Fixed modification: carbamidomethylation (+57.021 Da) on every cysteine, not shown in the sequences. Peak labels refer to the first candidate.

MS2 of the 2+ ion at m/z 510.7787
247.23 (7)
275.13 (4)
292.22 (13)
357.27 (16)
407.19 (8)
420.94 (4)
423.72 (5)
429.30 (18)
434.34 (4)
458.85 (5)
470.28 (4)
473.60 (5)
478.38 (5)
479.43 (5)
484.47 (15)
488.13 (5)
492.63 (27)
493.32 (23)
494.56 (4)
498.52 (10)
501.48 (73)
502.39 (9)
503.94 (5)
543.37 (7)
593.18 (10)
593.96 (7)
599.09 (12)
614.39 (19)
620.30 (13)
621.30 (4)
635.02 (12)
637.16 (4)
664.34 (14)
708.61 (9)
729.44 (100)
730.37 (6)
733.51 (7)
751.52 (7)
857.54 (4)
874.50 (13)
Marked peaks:
y3 357.27
y4 543.37
y5 614.39
y6 729.44
y7^2 429.30
b2 292.22
b3 407.19
b4 478.38
b5 664.34
b7 874.50
b2-NH3 275.13
p-H2O^2 501.48
y6 M+1 730.37
Top candidate: YKDAWPLK
Certainty: 0.99
Molecular formula: C50H73N11O12 | Monoisotopic mass: 1019.5440 Da | Error: -1.1 ppm | Matched intensity: 57% | From protein: Siderophore compound ABC transporter binding protein (sirA, A0A0H3K629) | Protein positions: 187-194 | Organism: Staphylococcus aureus | Neutral mass: 1019.543 Da | Order not fixed by the main ion series: P6-L7

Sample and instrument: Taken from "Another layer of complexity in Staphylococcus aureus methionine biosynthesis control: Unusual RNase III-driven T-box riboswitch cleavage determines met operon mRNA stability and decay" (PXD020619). Sample species: Staphylococcus aureus subsp. aureus str. Newman. Sample conditions: strain: Newman; material: cells; medium: chemically defined medium without methionine; treatment: methionine addition after methionine deprivation; dose: 10 mM methionine; time: 240 min after methionine addition; method: Orbitrap Elite, label-free. Protein digestion was performed with trypsin. Fragmented by CID. Fragment tolerance: 0.5 m/z.